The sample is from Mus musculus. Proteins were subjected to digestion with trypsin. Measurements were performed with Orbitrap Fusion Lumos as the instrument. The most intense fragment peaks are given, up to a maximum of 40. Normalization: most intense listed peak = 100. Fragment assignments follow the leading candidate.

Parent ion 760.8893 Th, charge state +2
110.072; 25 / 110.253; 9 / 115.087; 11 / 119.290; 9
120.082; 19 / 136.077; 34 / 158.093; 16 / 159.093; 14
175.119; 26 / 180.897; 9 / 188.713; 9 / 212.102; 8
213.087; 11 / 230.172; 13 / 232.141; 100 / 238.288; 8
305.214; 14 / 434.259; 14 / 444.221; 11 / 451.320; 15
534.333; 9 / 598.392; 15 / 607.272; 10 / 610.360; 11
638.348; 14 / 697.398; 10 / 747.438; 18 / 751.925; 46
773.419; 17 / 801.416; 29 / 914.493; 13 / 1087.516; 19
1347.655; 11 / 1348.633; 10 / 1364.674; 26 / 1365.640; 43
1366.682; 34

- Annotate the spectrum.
  m/z 175.119: y1
m/z 232.141: y2
m/z 444.221: y4
m/z 1087.516: y9
m/z 434.259: b1
m/z 638.348: b3
m/z 801.416: b4
m/z 914.493: b5
m/z 158.093: y1-17
m/z 773.419: a4
m/z 213.087: int. PD
m/z 120.082: imm F
m/z 136.077: imm Y
m/z 305.214: cleaved tag

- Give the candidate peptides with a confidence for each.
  {"(+304.21)-EGFYLYPDGR": 0.99}

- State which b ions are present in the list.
  b1, b3, b4 and b5.

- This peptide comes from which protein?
  E3 ubiquitin-protein ligase CBL-B (Cblb, Q3TTA7), residues 326 to 335.